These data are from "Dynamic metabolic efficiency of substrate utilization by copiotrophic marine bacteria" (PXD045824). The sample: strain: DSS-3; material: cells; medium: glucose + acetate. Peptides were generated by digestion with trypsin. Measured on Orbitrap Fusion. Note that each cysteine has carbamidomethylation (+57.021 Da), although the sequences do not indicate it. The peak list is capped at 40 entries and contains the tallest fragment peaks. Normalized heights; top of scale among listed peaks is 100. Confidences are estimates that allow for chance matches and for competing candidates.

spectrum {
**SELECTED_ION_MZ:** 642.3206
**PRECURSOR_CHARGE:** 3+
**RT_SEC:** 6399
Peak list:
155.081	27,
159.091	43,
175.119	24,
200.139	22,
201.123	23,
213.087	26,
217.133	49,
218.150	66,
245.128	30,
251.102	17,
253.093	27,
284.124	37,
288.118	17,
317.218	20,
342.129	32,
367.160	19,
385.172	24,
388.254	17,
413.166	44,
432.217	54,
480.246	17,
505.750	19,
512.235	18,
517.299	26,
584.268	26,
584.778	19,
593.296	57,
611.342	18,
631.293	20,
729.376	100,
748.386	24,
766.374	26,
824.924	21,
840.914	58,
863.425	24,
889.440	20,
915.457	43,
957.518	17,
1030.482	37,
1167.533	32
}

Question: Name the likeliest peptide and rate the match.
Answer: FPGETILHDWPDEAVAK
Confidence: 99%
Other candidates: none

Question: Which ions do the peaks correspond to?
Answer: int(PG) = 155.081, Imm-W = 159.091, y2-H2O = 200.139, y2-NH3 = 201.123, int(PD) = 213.087, a2 = 217.133, y2 = 218.150, b2 = 245.128, int(HD) = 253.093, int(PGE) = 284.124, int(GET) = 288.118, y3 = 317.218, int(PDE) = 342.129, int(PGET) = 385.172, y4 = 388.254, int(PDEA) = 413.166, b9^2 = 505.750, int(PDEAV) = 512.235, y5 = 517.299, y16^3 = 593.296, int(PGETIL) = 611.342, y7 = 729.376, y15^2 = 840.914, y16^2 = 889.440, y8 = 915.457, y9 = 1030.482, y10 = 1167.533